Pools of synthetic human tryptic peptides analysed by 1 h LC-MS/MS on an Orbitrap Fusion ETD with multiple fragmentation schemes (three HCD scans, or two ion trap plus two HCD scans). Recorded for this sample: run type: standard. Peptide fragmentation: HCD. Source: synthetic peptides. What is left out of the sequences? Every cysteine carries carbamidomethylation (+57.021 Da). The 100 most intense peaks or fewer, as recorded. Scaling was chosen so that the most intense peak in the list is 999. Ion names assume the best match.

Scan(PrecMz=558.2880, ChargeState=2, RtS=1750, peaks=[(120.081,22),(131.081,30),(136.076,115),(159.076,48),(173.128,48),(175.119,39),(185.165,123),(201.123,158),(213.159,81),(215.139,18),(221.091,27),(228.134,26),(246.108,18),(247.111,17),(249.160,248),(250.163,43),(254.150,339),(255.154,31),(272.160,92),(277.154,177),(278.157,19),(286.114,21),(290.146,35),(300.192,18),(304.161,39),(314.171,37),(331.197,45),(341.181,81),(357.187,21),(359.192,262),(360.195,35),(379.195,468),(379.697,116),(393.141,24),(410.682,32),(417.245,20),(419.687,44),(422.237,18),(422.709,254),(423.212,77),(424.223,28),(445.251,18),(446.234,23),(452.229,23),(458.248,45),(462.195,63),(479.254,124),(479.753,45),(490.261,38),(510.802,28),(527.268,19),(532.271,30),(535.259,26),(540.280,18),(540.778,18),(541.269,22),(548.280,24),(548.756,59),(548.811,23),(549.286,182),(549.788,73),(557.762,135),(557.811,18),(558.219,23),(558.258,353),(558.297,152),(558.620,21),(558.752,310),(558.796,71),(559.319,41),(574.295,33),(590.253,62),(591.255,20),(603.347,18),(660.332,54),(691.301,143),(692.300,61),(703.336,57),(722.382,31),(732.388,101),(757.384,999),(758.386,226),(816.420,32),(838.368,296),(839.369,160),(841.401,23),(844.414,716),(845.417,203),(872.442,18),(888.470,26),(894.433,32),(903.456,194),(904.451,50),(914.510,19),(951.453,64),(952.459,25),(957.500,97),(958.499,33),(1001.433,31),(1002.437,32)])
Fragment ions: y1 +R at 175.12, y2 +E at 304.16, y3 +L at 417.25, y4 +D at 532.27, y5 +Q at 660.33, y6 +P at 757.38, y6 2+ at 379.20, y7 +S at 844.41, y7 2+ at 422.71, y8 +I at 957.50, y8 2+ at 479.25, b2 +GT at 159.08, b3 +I at 272.16, b4 +S at 359.19, b3-H2O at 254.15, b4-H2O at 341.18, a2 at 131.08, a4 at 331.20, parent-H2O 2+ at 549.29, internal-IS-CO at 173.13, internal-IS at 201.12, internal-TI at 215.14, b3-H2O M+1 at 255.15, b4 M+1 at 360.20, y6 2+ M+1 at 379.70, y7 2+ M+1 at 423.21, y8 2+ M+1 at 479.75, parent-H2O 2+ M+1 at 549.79, y6 M+1 at 758.39, y7 M+1 at 845.42, y8 M+1 at 958.50
Interpretation: GTISPQDLER
Confidence in the match: confident
Next best: none close
Modifications: none; Molecular formula: C46H78N14O18; Theoretical neutral mass: 1114.5619 Da
Probable second peptide in the scan: LVSLEEAQAR (2+, m/z 558.31): b2 at 213.16, b3 at 300.19, y4 at 445.25, y5 at 574.30, y6 at 703.34, y7 at 816.42, y8 at 903.46